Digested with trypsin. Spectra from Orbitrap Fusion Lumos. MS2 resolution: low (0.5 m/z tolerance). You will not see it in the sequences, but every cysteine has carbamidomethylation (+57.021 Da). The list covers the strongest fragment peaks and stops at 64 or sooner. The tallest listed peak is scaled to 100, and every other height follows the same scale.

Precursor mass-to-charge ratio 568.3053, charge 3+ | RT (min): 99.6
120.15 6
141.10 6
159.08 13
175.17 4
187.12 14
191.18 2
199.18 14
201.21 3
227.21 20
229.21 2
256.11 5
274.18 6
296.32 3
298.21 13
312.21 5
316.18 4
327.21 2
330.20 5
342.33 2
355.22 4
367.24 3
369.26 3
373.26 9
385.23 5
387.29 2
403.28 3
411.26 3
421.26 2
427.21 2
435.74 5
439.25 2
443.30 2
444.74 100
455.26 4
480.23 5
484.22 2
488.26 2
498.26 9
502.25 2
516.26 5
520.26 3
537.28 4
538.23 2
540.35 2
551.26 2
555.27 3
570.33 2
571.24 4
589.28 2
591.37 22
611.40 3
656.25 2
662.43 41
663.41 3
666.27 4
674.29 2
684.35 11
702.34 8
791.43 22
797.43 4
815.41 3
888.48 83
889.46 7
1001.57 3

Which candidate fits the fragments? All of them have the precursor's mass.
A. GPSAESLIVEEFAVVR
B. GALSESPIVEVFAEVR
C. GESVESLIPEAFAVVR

Option C. Ion types: b and y; matched: 7 for A, 3 for B and 16 for C.

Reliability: very high, 98%
Annotated peaks: [(120.15, "immonium F"), (159.08, "a2"), (175.17, "y1"), (187.12, "b2"), (373.26, "y3"), (444.74, "y8(2+)"), (484.22, "b5-H2O"), (502.25, "b5"), (571.24, "b6-H2O"), (589.28, "b6"), (591.37, "y5"), (662.43, "y6"), (663.41, "y6 13C"), (684.35, "b7-H2O"), (702.34, "b7"), (791.43, "y7"), (797.43, "b8-H2O"), (815.41, "b8"), (888.48, "y8"), (889.46, "y8 13C"), (1001.57, "y9")]